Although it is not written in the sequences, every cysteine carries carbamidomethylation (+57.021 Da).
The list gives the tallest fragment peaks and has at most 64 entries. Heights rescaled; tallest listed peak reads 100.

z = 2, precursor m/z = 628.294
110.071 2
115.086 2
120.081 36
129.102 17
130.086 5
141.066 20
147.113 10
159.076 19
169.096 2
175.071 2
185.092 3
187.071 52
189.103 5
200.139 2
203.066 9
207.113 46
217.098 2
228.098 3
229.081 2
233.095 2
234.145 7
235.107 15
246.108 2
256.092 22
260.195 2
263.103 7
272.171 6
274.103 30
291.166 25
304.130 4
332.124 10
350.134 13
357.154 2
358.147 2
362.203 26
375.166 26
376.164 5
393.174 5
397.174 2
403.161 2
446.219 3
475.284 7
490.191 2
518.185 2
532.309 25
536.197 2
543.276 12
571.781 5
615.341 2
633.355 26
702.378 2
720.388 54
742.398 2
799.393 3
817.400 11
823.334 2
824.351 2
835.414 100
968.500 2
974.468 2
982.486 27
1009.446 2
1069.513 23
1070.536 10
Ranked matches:
1. ADSFDSTGLAGSK, probability 99%
Share of listed intensity explained: 82%; Bond coverage: 11 of 12; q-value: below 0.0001; Observed mass: 1254.573 Da
Assigned peaks: [(120.081, "Imm-F"), (129.102, "y1-H2O"), (130.086, "y1-NH3"), (147.113, "y1"), (159.076, "a2"), (175.071, "int. DS-CO"), (187.071, "b2"), (203.066, "int. DS"), (207.113, "int. SF-CO"), (217.098, "int. SF-H2O"), (234.145, "y2"), (235.107, "int. SF"), (246.108, "a3"), (256.092, "b3-H2O"), (263.103, "int. FD"), (274.103, "b3"), (291.166, "y3"), (332.124, "int. DSF-H2O"), (350.134, "int. DSF"), (362.203, "y4"), (403.161, "b4-H2O"), (475.284, "y5"), (518.185, "b5-H2O"), (532.309, "y6"), (536.197, "b5"), (615.341, "y7-H2O"), (633.355, "y7"), (702.378, "y8-H2O"), (720.388, "y8"), (817.400, "y9-H2O"), (835.414, "y9"), (982.486, "y10"), (1069.513, "y11")]

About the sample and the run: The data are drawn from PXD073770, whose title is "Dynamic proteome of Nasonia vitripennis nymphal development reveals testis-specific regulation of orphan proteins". Origin (species): Nasonia vitripennis. Cleavage enzyme: trypsin. The mass spectrometer was Q Exactive HF.